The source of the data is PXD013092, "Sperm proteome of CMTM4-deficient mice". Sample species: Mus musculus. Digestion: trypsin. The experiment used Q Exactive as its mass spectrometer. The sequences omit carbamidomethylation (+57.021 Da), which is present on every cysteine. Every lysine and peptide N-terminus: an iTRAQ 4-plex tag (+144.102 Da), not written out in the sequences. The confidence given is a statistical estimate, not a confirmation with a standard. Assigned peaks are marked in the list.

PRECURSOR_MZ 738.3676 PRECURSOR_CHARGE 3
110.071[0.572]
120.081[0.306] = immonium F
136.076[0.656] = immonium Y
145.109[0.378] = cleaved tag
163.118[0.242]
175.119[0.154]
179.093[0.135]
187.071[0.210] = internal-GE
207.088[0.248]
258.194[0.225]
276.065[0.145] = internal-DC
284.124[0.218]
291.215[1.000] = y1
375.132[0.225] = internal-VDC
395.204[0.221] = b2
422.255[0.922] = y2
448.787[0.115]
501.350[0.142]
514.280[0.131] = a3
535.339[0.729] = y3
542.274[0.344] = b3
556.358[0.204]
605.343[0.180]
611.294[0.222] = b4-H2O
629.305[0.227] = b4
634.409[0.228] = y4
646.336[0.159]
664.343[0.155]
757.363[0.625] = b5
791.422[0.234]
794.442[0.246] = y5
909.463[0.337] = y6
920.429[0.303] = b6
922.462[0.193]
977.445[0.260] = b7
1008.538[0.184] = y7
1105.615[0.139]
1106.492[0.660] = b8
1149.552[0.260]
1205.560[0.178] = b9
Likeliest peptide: SYFSQYGEVVDCVIMK
Probability correct: 0.99
PTMs: only the fixed ones
Elemental formula: C94[13C]6H153N21[15N]2O29S2
Theoretical neutral mass: 2212.0788 Da
Error: +1.0 ppm
Bonds covered: 14 of 15
Protein match: DAZ-associated protein 1 (Dazap1, Q9JII5)
Species: Mus musculus